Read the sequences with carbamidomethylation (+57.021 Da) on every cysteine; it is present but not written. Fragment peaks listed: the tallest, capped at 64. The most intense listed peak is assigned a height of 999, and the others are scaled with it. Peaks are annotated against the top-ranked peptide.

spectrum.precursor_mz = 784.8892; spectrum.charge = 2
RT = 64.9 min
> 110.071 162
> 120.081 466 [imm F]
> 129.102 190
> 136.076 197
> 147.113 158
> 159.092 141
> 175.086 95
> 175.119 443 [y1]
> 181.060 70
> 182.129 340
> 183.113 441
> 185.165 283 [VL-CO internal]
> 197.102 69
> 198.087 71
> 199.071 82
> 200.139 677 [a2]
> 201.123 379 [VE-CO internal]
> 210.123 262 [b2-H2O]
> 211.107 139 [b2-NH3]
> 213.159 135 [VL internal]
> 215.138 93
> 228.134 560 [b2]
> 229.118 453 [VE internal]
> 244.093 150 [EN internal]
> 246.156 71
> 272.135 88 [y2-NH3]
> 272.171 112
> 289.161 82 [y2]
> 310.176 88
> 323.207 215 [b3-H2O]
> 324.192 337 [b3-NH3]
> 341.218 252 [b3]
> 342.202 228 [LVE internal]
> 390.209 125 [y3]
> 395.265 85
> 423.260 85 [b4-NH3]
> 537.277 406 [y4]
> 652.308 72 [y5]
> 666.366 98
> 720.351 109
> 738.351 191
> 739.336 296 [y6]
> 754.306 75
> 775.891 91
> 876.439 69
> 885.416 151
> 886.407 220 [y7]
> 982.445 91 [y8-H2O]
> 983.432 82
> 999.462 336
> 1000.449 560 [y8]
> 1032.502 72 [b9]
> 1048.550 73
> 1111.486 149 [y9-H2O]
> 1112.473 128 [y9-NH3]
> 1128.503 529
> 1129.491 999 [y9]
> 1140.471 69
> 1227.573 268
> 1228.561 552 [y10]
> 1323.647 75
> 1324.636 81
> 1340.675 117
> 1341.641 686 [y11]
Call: QVLVENFSN[Deamidated]FTNR
ID confidence: firm
Formula: C69H105N19O23
Error: +0.5 ppm
Matched intensity: 66%
Backbone bonds with an ion: 11 of 12
Source protein: Thromboxane-A synthase (TBXAS1, P24557)
Position in protein: 98-110
Neutral mass: 1567.764 Da
Stretches of unproven order: Q1-V2

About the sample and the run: Sample origin: Homo sapiens. Experimental condition: clinical group: histologically normal; time: adult; material: platelets; extract: SDS-PAGE gel protein fractionation; method: gel fractionation, LTQ Orbitrap Elite; fraction: 11. The proteins were cleaved with trypsin. Fragmentation method: HCD.